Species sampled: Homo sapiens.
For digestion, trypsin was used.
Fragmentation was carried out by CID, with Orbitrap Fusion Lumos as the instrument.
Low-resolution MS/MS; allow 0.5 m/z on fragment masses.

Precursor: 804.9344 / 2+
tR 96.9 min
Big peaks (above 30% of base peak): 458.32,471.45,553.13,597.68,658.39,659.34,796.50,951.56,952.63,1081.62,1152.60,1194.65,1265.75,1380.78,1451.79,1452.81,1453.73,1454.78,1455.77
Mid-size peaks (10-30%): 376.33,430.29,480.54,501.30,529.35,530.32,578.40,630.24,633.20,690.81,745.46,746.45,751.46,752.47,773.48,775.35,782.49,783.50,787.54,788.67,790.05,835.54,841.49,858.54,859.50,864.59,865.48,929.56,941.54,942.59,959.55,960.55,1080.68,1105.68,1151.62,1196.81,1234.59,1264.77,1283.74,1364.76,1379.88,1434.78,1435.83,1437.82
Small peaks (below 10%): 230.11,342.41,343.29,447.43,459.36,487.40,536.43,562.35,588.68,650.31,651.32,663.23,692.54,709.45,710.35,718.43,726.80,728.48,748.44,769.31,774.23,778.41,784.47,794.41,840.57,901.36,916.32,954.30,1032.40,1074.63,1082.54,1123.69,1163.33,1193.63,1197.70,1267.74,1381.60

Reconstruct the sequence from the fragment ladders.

The precursor is at m/z 804.9344, its charge is 2+, and its neutral mass is 1607.854 Da.

y series, reading in from the C-terminus, initial value water plus a proton (19.018):
y 487.40: +468.38 = an unread stretch
y 650.31: +162.91 = Y
y 751.46: +101.15 = T
y 864.59: +113.13 = L/I
y 951.56: +86.97 = S
y 1080.68: +129.12 = E
y 1151.62: +70.94 = A
Spacing between the final y ion and MH+: 457.24 = perhaps D + L/I, or E + V, or M + P, or N + N, after taking off the terminal +229.16 (order unknown)

Reading from the N-terminal end, the b series starts at a proton (1.007):
b2 458.32: +457.31 = perhaps D + L/I, or E + V, or M + P, or N + N, after taking off the terminal +229.16 (order unknown)
b3 529.35: +71.03 = A
b4 658.39: +129.04 = E
b5 745.46: +87.07 = S
b6 858.54: +113.08 = L/I
b7 959.55: +101.01 = T
b9 1193.63: +234.08 = perhaps A + Y, or F + S, or H + P, or M(+15.99) + S (order unknown)
b10 1264.77: +71.14 = A
b12 1434.78: +170.01 = perhaps A + V, or G + L/I (order unknown)
MH+ - H2O - last b ion: 156.07 = R

Between the cleavages of b 1193.63 and y 487.40, by the precursor mass: 71.16 = A

Sequence with mass gaps: {457.31}AESLTYAA{170.01}R. L stands for leucine or isoleucine, which have the same mass.

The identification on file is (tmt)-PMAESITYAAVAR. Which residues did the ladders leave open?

The gap of 457.31 is (tmt)-PM, calculated 457.256.
The gap of 170.01 is VA, calculated 170.106.
The whole peptide comes to 1607.854 Da, against 1607.854 measured.

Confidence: very strong, 99%
Interpreted peaks: y5 (487.40), y6 (650.31), y7 (751.46), y7(2+) (376.33), y8 (864.59), y9 (951.56), y10 (1080.68), y11 (1151.62), b2 (458.32), b3 (529.35), b4 (658.39), b5 (745.46), b6 (858.54), b7 (959.55), b9 (1193.63), b10 (1264.77), b12 (1434.78), b6-H2O (840.57), b7-H2O (941.54), a2 (430.29), a3 (501.30), a4 (630.24), b2 iso1 (459.36), b6 iso1 (859.50)